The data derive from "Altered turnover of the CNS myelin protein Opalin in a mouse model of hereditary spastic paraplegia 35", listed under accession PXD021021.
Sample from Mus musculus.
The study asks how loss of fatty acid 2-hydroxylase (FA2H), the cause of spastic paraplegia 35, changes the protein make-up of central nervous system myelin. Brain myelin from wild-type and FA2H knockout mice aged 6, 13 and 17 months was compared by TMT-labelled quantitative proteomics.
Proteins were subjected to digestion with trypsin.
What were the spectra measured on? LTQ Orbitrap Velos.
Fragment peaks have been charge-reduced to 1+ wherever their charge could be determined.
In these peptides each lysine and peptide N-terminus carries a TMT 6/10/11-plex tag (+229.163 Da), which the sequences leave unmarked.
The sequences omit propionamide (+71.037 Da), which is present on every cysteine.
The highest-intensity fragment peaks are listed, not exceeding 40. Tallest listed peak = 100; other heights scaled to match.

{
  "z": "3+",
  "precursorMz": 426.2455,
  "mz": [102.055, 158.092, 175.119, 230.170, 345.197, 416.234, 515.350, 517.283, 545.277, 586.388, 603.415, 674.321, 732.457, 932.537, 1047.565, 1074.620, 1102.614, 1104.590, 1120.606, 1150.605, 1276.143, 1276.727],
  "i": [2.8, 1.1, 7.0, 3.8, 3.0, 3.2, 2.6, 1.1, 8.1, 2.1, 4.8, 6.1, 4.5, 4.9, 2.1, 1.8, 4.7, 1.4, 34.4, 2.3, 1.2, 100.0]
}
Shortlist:
#1 DAEEAKR: 99%
Modified residues: only the fixed ones; Mass error: -3.3 ppm; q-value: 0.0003; Measured neutral mass: 1275.715 Da; Stretches of unproven order: A5-K6
Ion assignments: 102.055 is immonium E; 158.092 is y1-NH3; 175.119 is y1; 230.170 is whole tag; 345.197 is b1; 416.234 is b2; 515.350 is y2-NH3; 517.283 is a3; 545.277 is b3; 586.388 is y3-NH3; 603.415 is y3; 674.321 is b4; 732.457 is y4; 932.537 is y6; 1074.620 is a6; 1102.614 is b6; 1276.727 is p